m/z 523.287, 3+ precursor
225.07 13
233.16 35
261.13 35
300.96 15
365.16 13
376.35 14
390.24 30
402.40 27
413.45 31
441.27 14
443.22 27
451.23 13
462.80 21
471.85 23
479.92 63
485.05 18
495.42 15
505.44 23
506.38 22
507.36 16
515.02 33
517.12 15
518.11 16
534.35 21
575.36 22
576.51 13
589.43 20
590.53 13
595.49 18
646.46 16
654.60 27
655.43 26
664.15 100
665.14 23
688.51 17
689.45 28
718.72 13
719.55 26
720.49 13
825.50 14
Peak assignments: b2-NH3 (225.07), y7^2 (413.45), y11^3 (443.22), y5 (575.36), y10^2 (595.49), y11^2 (664.15), y6 (688.51), y7 (825.50)
Best hit: IQHQVHHISNNLK [confident]
PTMs: none | Explained intensity: 26% | Backbone bonds with an ion: 5 of 12 | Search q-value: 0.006 | Order taken from the database: I1-Q2, Q4-H6, S9-K13

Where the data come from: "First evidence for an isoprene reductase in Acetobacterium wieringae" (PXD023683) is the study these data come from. Sample conditions: organism: enrichment culture (Acetobacterium wieringae and Comamonas sp.); material: cells; medium: H2/bicarbonate minimal medium; treatment: isoprene; time: 10 days. Proteins were cut into peptides with trypsin. Instrument = Orbitrap Fusion Lumos; fragmentation = HCD. MS2 resolution: low (0.5 m/z tolerance).